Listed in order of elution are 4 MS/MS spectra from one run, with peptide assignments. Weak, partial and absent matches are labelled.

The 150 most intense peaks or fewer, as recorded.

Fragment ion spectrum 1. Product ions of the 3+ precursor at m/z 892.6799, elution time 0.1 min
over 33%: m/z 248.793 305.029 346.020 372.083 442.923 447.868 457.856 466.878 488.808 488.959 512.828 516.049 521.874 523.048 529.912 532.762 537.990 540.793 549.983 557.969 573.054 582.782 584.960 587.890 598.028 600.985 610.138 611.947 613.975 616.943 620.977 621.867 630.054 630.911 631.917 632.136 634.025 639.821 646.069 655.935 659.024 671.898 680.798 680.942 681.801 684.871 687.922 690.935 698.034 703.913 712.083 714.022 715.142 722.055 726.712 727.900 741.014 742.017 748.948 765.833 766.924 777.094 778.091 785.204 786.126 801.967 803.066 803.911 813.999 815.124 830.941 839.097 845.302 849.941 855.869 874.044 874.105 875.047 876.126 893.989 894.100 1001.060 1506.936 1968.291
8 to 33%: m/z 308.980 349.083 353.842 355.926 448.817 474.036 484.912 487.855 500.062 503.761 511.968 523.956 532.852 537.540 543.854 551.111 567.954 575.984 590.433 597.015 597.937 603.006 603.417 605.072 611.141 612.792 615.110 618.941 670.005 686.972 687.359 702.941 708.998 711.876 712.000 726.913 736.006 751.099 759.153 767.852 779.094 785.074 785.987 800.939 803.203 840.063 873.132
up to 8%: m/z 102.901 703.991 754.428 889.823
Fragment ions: -
Likeliest peptide: no confident match
Measured neutral mass: 2675.018 Da

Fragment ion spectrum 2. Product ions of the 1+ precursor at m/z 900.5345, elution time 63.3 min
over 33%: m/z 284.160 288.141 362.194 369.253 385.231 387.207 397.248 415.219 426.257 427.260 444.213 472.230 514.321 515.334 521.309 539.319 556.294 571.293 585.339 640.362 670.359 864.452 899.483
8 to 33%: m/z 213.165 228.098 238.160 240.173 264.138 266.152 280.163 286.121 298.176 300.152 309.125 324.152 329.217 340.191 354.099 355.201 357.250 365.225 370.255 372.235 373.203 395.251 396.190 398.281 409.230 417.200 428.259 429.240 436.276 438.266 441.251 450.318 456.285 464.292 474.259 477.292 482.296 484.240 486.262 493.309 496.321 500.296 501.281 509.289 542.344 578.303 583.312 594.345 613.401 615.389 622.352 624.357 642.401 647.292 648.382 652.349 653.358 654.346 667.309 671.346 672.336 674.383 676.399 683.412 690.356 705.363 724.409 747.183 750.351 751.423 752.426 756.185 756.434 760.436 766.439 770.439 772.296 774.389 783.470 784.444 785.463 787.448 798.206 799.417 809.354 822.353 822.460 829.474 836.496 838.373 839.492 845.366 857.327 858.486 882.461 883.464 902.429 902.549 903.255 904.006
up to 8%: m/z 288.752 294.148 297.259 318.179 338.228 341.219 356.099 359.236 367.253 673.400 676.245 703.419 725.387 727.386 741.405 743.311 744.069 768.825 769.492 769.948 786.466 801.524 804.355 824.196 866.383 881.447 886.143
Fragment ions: y5 = 514.321 | y6 = 613.401 | b3 = 288.141 | b4 = 387.207 | b5 = 484.240 | b6 = 571.293 | b7 = 670.359 | b8 = 783.470 | y5-H2O = 496.321 | b7-H2O = 652.349 | b7-H2O isotope = 653.358
Likeliest peptide: GMVVPSVLV, 0.95
Theoretical neutral mass: 899.5150 Da
Explained intensity: 16%
Bond coverage: 6 of 8
Measured neutral mass: 899.527 Da
Likely co-fragmented peptide: GPLSALTEL [z=1] - b4 = 355.201 | y3 = 362.194 | b6 = 539.319 | b7 = 640.362

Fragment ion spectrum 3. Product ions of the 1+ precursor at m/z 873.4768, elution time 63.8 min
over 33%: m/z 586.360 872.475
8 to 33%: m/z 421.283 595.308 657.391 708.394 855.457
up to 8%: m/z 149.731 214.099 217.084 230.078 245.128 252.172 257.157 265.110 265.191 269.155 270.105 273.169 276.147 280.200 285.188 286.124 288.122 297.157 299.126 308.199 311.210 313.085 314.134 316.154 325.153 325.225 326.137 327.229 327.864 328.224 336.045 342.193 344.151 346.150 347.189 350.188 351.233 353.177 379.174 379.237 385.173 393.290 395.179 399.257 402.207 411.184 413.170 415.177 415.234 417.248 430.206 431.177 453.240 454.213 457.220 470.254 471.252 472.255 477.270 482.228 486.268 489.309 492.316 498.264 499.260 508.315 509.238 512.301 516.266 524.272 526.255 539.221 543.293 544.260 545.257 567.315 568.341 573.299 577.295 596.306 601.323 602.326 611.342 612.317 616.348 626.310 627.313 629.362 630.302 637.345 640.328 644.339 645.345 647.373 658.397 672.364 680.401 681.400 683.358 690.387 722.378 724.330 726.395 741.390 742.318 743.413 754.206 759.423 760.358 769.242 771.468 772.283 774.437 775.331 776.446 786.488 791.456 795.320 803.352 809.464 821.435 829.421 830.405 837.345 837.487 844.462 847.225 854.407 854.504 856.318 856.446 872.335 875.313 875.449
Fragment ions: y4 = 489.309 | y5 = 586.360 | y6 = 657.391 | b2 = 217.084 | b3 = 288.122 | b4 = 385.173 | b5 = 482.228 | b6 = 595.308 | b7 = 708.394 | b6-H2O = 577.295 | b7-H2O = 690.387 | a6 = 567.315 | a7 = 680.401 | precursor-H2O = 855.457 | precursor-NH3 = 856.446 | PPL internal = 308.199 | APPL internal = 379.237 | PPLL internal = 421.283 | b6 isotope = 596.306 | y6 isotope = 658.397 | a7 isotope = 681.400
Likeliest peptide: SEAPPLLF, 0.95
Theoretical neutral mass: 872.4644 Da
Explained intensity: 48%
Bond coverage: 6 of 7
Measured neutral mass: 872.470 Da

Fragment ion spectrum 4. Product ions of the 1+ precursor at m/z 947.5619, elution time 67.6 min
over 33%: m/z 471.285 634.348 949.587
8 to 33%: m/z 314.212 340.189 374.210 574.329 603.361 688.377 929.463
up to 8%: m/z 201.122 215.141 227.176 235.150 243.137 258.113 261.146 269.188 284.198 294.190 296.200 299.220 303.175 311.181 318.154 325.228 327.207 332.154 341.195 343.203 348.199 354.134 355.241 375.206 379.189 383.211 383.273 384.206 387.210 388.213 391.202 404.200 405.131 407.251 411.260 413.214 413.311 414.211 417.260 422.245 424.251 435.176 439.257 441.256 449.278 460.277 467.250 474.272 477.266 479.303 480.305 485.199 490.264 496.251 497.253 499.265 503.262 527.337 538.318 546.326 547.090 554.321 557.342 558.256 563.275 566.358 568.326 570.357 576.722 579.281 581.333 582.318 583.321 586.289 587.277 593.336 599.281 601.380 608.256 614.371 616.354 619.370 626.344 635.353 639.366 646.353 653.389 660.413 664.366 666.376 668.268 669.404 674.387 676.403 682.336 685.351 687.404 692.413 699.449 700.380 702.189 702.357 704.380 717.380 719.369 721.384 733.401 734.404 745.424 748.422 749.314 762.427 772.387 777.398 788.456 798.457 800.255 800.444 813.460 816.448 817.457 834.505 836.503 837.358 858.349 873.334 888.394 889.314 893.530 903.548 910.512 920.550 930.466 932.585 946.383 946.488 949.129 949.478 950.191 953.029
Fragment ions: y2 = 261.146 | y4 = 471.285 | y5 = 634.348 | y6 = 733.401 | b2 = 215.141 | b3 = 314.212 | b4 = 477.266 | b5 = 574.329 | b6 = 687.404 | b7 = 816.448 | y2-H2O = 243.137 | y5-H2O = 616.354 | b6-H2O = 669.404 | b7-H2O = 798.457 | a4 = 449.278 | a5 = 546.326 | a7 = 788.456 | PLE internal = 340.189 | YPL internal = 374.210 | PLE internal isotope = 341.195 | y5 isotope = 635.353 | y6 isotope = 734.404 | b7 isotope = 817.457
Likeliest peptide: TLVYPLEL, 0.95
Theoretical neutral mass: 946.5375 Da
Explained intensity: 35%
Bond coverage: 6 of 7
Measured neutral mass: 946.555 Da

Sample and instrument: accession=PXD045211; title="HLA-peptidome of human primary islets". Organism of origin: Homo sapiens. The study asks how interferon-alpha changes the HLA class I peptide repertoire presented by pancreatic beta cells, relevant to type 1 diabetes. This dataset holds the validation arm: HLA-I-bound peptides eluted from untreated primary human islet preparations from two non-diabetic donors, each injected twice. Recorded for this sample: material: pancreatic islets; clinical group: non-diabetic donor; treatment: none (untreated); extract: HLA class I-bound peptides (W6/32 immunoprecipitation). Sample preparation did not include digestion with a protease. The experiment used timsTOF SCP as its mass spectrometer.